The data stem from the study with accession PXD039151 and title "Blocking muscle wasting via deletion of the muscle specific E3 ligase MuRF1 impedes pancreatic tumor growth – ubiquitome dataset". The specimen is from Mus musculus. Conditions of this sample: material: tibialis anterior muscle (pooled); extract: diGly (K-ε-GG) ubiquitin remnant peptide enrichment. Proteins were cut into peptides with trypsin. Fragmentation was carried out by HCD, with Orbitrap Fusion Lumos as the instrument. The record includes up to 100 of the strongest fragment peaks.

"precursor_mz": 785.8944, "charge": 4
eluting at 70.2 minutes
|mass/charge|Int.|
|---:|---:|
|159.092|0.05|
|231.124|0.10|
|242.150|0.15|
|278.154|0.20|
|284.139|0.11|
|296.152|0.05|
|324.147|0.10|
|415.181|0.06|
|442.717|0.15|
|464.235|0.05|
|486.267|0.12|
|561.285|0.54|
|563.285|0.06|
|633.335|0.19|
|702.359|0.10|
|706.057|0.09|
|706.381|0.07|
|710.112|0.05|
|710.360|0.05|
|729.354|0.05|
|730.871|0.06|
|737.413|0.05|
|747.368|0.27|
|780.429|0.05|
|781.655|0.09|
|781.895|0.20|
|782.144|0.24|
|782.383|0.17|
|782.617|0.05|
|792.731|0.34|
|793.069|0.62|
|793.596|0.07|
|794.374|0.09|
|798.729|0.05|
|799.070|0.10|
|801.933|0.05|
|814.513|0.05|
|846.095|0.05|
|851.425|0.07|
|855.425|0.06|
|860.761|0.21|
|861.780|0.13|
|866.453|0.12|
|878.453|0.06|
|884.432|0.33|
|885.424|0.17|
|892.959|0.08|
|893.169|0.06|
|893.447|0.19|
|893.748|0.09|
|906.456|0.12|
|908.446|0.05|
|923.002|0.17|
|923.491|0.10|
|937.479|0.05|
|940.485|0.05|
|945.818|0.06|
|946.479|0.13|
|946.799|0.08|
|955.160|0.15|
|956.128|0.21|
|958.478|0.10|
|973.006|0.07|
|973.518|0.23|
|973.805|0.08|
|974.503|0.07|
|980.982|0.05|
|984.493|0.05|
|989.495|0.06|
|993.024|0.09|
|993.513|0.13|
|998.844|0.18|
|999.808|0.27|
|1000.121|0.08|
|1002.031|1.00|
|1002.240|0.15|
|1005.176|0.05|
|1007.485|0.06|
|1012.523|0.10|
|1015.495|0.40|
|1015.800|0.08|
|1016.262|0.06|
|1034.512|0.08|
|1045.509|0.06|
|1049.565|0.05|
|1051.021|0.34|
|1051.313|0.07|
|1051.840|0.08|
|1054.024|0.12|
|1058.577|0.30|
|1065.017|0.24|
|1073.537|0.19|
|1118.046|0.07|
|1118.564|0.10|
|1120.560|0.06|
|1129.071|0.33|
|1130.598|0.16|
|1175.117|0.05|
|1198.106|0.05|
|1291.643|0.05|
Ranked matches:
1. RESIFC[Carbamidomethyl]IQYNVRAFMNVKHWPWMK: confident
Elemental formula: C145H214N40O33S3; Theoretical neutral mass: 3139.5459 Da; Explained intensity: 31%; Backbone bonds with an ion: 13 of 23; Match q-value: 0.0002; Observed mass: 3139.548 Da; Order taken from the database: R1-I4, C6-I7, Y9-F14, M23-K24
Marked peaks:
159.092	Imm-W
278.154	y2
415.181	int(PWM)
442.717	y6++
464.235	y3
486.267	b4
561.285	y4
633.335	b5
710.360	b17+++
747.368	y5
798.729	b19+++
799.070	b19+++ iso1
860.761	b20+++
878.453	a7
884.432	y6
892.959	b14++
906.456	b7
958.478	b15++
1012.523	y7
1015.495	b16++
1034.512	b8
1045.509	y16-NH3++
1054.024	y16++
1065.017	b17++
1118.046	y17++
1120.560	b18-NH3++
1129.071	b18++